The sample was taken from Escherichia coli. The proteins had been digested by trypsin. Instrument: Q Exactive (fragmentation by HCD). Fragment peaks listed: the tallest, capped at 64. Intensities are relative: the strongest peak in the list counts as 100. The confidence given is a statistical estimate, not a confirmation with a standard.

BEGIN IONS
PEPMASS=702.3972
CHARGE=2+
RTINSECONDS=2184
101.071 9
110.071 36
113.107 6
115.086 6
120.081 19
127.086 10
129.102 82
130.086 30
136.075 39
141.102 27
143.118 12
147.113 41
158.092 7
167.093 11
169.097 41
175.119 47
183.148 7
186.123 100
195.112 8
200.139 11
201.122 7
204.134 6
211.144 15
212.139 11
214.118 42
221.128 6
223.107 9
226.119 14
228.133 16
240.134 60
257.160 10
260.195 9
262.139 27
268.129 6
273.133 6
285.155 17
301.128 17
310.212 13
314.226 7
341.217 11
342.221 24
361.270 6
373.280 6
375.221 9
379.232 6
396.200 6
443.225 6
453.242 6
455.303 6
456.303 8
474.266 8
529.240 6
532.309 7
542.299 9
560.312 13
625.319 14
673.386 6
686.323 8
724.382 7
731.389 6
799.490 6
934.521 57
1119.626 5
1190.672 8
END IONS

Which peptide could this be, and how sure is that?
NVAK[+57.0215]PLVSYIDK, 0.90

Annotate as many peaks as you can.
| m/z | ion |
|---|---|
| 186.123 | a2 |
| 129.102 | y1-H2O |
| 934.521 | y8 |
| 214.118 | b2 |
| 147.113 | y1 |
| 136.075 | immonium Y |
| 130.086 | y1-NH3 |
| 262.139 | y2 |
| 285.155 | b3 |
| 625.319 | y5 |
| 310.212 | internal PLV |
| 257.160 | a3 |
| 375.221 | y3 |
| 1190.672 | y10 |
| 724.382 | y6 |
| 453.242 | b4-NH3 |
| 673.386 | internal PLVSYI |
| 268.129 | b3-NH3 |
| 1119.626 | y9 |

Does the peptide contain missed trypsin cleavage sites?
None present.

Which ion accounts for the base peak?
The annotation at m/z 186.123 is a2, which stands for the first 2 residues (NV), charge 1+, minus CO.

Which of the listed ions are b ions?
b2 and b3.

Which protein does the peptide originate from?
Glucose-1-phosphatase (agp, P19926), residues 282 to 293.